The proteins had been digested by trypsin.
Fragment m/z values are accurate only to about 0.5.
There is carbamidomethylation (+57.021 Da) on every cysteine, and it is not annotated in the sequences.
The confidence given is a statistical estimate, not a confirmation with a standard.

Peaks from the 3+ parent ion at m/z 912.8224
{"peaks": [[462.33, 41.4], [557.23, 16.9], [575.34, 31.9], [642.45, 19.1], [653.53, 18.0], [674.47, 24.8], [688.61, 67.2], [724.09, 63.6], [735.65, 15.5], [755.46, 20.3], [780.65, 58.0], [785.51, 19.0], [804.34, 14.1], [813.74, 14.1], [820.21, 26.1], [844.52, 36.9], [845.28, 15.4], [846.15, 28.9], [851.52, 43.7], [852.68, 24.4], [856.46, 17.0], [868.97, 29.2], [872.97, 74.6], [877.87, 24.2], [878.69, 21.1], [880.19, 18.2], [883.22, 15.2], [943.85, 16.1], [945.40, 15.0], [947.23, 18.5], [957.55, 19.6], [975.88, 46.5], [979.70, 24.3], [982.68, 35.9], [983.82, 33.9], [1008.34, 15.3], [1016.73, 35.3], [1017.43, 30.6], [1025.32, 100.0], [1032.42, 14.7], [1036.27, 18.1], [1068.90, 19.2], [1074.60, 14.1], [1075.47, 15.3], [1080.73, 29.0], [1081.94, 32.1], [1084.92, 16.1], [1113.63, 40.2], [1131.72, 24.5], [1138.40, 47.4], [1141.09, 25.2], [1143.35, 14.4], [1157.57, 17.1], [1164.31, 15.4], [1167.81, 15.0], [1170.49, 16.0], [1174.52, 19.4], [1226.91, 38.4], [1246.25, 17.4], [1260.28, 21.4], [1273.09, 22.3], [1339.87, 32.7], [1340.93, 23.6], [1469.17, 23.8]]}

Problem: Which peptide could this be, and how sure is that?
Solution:
1. LGIDGGVIQIM(+15.99)LIETSTQYLIDTAR [very high]

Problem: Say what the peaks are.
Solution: y4 (462.33); y5 (575.34); y6 (688.61); b15^2+ (785.51); b16-H2O^2+ (820.21); y7 (851.52); y7 13C (852.68); b18^2+ (943.85); y8 (979.70); b19^2+ (1025.32); y9 (1080.73); b20^2+ (1081.94); b11 (1113.63); b21^2+ (1138.40); y20^2+ (1141.09); y10 (1167.81); b12 (1226.91); b23^2+ (1246.25); b13 (1339.87); b13 13C (1340.93)